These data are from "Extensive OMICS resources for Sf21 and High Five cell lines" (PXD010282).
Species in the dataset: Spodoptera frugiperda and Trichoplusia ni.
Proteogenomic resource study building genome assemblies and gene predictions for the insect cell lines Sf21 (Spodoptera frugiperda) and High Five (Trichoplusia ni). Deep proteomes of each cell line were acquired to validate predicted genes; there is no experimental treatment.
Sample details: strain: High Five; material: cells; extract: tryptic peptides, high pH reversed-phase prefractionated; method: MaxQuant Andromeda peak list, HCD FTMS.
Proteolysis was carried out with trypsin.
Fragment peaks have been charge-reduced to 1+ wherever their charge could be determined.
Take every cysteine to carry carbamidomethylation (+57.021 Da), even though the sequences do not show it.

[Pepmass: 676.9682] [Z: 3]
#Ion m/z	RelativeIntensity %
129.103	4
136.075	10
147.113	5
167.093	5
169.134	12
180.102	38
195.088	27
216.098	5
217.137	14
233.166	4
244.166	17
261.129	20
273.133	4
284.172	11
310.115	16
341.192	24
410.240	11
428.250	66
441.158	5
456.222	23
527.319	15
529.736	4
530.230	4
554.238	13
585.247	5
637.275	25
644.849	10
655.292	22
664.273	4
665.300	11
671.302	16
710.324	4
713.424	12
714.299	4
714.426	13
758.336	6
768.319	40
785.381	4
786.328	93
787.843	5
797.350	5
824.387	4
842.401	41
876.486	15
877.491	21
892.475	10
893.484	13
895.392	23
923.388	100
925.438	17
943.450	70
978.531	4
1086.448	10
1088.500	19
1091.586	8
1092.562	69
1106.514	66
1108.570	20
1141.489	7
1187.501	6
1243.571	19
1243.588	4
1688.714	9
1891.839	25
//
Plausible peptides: {"HGDMLTMHYTGTLDDGHK": "99%"}
Molecular formula: C85H129N25O29S2 | Share of listed intensity explained: 63% | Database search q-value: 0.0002 | Protein match: peptidylprolyl isomerase (LOC118277063, A0A9R0DFR9) | Protein positions: 42-59 | Organism: Spodoptera frugiperda | Order not shown by the fragments: T12-D14
Assignments:
ion	m/z
y1-H2O	129.10
Y immonium	136.08
y1	147.11
a2	167.09
b2	195.09
y2	284.17
b3	310.12
y3	341.19
b4	441.16
y4	456.22
b5	554.24
b10-H2O++	585.25
b6-H2O	637.28
b6	655.29
precursor-NH3+++	671.30
a7	758.34
b7-H2O	768.32
y7	785.38
b7	786.33
y8-H2O	824.39
y8	842.40
a8	895.39
b8	923.39
y9-H2O	925.44
y9	943.45
b9	1086.45
y10-H2O	1088.50
y10	1106.51
b10	1187.50
y11	1243.57
b15	1688.71
y17	1891.84